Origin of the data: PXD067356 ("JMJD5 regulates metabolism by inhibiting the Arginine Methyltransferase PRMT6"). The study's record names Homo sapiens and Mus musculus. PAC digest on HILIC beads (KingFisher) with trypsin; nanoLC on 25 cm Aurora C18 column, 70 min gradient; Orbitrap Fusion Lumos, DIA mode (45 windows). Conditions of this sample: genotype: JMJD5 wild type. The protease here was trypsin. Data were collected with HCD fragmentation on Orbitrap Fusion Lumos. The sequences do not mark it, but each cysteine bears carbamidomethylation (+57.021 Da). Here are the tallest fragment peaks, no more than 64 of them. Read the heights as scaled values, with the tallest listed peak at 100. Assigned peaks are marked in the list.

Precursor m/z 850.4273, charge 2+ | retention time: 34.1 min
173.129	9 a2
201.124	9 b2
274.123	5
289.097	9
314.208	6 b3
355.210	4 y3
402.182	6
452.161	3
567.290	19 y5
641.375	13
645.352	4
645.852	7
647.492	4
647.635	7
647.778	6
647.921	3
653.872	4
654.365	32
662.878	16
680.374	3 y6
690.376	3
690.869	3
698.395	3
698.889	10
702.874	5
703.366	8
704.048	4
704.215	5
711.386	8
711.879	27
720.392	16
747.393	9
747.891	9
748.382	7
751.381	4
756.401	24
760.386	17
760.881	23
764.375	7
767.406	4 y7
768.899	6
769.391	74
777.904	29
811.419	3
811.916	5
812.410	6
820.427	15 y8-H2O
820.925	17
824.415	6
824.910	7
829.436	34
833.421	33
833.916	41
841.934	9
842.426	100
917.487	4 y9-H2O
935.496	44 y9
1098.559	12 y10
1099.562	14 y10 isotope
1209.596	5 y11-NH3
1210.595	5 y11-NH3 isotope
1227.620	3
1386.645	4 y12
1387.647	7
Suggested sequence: SILCQYPASLPDAHK (0.99)
Chemical formula: C75H118N20O23S | Precursor error: +0.1 ppm | Cleavages seen: 8 of 14 | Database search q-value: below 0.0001 | Protein: HAUS augmin-like complex subunit 6 (HAUS6, Q7Z4H7) | Location: 421-435 | Organism: Homo sapiens | Residues whose order the peaks leave open: S1-I2, C4-Q5, P7-A8, P11-D12, A13-K15